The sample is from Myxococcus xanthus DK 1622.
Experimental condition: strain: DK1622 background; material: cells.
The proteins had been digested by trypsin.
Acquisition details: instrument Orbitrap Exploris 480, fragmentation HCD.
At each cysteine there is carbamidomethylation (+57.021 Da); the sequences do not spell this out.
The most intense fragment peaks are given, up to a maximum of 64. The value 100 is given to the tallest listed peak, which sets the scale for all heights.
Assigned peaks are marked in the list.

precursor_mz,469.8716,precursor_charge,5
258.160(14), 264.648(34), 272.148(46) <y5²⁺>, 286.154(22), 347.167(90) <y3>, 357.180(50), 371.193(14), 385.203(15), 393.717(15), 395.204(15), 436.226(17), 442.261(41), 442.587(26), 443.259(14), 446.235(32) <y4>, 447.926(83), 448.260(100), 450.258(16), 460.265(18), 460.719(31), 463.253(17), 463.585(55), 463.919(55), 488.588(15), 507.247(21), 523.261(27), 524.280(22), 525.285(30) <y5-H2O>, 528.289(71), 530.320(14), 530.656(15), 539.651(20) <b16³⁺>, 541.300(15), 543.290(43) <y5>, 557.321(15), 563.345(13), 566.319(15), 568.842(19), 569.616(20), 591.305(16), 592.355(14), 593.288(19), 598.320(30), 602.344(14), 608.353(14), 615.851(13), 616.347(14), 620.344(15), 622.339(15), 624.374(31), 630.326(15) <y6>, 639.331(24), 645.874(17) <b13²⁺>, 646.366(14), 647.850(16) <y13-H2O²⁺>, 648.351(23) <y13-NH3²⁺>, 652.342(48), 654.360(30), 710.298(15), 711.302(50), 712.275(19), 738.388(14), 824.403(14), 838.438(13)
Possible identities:
#1 GLKPGLRPVDAGEKVVVSPVDGR (0.90)
Modifications: none; Error: -0.5 ppm; Matched intensity: 19%; Cleavages seen: 6 of 22; Species: Myxococcus xanthus; Neutral mass: 2344.322 Da; Residues the ladder does not order: G1-E13, K14-V16, D21-R23